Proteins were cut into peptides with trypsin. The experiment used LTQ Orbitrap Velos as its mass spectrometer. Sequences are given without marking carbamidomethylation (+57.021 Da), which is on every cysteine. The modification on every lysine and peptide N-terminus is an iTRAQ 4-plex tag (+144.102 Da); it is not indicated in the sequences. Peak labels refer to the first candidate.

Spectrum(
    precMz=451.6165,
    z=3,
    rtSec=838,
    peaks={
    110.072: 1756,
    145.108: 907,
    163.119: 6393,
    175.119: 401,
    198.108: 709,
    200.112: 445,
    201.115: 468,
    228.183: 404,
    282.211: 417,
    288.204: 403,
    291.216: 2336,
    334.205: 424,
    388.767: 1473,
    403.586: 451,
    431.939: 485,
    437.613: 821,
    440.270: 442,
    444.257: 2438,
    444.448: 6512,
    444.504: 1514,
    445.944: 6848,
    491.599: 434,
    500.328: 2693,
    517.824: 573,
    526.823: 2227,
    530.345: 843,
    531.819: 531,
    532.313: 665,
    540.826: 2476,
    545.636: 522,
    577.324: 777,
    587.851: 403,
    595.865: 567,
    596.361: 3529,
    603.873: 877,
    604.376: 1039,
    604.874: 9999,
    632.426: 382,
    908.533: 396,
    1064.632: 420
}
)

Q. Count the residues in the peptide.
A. It has 7 residues.

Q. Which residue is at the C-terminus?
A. Lysine, i.e. K.

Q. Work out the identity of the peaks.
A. {"y1": 291.216, "y2^2": 282.211, "y4^2": 388.767, "y6^2": 526.823, "b3": 577.324, "b6^2": 531.819, "p-NH3^3": 445.944}

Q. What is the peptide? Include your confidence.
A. RFEVNKK
ID confidence: 0.95

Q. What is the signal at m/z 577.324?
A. The annotation at m/z 577.324 is b3, which stands for the first 3 residues (RFE), charge 1+.

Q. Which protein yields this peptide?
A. Zinc finger matrin-type protein 2 (ZMAT2, Q96NC0), residues 125 to 131.

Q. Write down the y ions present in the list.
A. y1, y2, y4 and y6.

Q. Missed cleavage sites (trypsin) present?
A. 2 altogether: after R1 and K6.